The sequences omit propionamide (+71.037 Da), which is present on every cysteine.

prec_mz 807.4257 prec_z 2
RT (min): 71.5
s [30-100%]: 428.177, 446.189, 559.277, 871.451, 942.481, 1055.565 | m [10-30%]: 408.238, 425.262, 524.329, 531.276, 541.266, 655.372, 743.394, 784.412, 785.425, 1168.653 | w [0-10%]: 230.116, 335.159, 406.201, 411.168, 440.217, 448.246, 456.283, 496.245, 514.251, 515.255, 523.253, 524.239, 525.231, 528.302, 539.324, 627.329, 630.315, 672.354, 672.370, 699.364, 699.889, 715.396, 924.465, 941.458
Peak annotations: 425.262 y(3)+ | 524.329 y(4)+ | 655.372 y(5)+ | 784.412 y(6)+ | 871.451 y(7)+ | 942.481 y(8)+ | 1055.565 y(9)+ | 1168.653 y(10)+ | 446.189 b(4)+ | 559.277 b(5)+ | 672.354 b(6)+ | 743.394 b(7)+ | 408.238 y(3)-NH3+ | 924.465 y(8)-H2O+ | 428.177 b(4)-H2O+ | 541.266 b(5)-H2O+ | 941.458 b(9)-H2O+ | 531.276 a(5)+ | 715.396 a(7)+ | 230.116 internal-TQ | 456.283 internal-TQLL
Likeliest peptide: DTTQLLASEMVHLR [0.99]
Molecular formula: C68H116N20O23S | Precursor error: +7.8 ppm | Cleavages seen: 8 of 13 | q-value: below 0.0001 | Source protein: Calmodulin-regulated spectrin-associated protein 2 (CAMSAP2, Q08AD1) | Species: Homo sapiens | Measured neutral mass: 1612.837 Da | Residues whose order the peaks leave open: D1-Q4, H12-R14

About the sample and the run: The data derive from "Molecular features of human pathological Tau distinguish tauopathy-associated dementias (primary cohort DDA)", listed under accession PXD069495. In terms of species, the sample is from Homo sapiens. The proteins were cleaved with trypsin. Mass spectrometer used: timsTOF Pro.